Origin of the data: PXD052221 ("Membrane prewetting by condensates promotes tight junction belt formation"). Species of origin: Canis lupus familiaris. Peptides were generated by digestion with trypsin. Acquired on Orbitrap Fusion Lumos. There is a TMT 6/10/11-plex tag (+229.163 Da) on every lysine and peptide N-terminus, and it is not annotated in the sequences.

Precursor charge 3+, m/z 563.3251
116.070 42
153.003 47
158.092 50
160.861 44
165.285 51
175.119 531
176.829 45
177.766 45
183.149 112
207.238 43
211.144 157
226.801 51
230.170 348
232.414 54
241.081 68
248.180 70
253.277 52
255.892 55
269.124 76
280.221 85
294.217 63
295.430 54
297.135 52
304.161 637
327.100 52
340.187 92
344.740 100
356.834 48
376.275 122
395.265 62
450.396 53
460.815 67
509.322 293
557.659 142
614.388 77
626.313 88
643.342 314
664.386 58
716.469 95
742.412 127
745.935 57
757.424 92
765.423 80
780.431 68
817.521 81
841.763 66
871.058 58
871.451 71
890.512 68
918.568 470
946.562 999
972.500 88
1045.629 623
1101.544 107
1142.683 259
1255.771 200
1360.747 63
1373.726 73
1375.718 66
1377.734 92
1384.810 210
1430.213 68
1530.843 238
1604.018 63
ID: KETEVPLEER - 0.99
Calculated monoisotopic mass: 1686.9558 Da | Mass error: -1.4 ppm | Share of listed intensity explained: 65% | Protein: A-kinase anchoring protein 12 (AKAP12, A0A8C0STI4)
Ions assigned:
116.070 42 none
153.003 47 none
158.092 50 y_1-NH3
160.861 44 none
165.285 51 none
175.119 531 y_1
176.829 45 none
177.766 45 none
183.149 112 int. PL-CO
207.238 43 none
211.144 157 int. PL
226.801 51 none
230.170 348 cleaved tag
232.414 54 none
241.081 68 none
248.180 70 none
253.277 52 none
255.892 55 none
269.124 76 none
280.221 85 none
294.217 63 b_1++
295.430 54 none
297.135 52 none
304.161 637 y_2
327.100 52 none
340.187 92 int. PLE
344.740 100 none
356.834 48 none
376.275 122 none
395.265 62 none
450.396 53 none
460.815 67 none
509.322 293 none
557.659 142 none
614.388 77 none
626.313 88 y_5-NH3
643.342 314 y_5
664.386 58 none
716.469 95 b_2
742.412 127 y_6
745.935 57 none
757.424 92 b_9++
765.423 80 none
780.431 68 none
817.521 81 b_3
841.763 66 none
871.058 58 none
871.451 71 y_7
890.512 68 none
918.568 470 a_4
946.562 999 b_4
972.500 88 y_8
1045.629 623 b_5
1101.544 107 y_9
1142.683 259 b_6
1255.771 200 b_7
1360.747 63 none
1373.726 73 none
1375.718 66 none
1377.734 92 none
1384.810 210 b_8
1430.213 68 none
1530.843 238 none
1604.018 63 none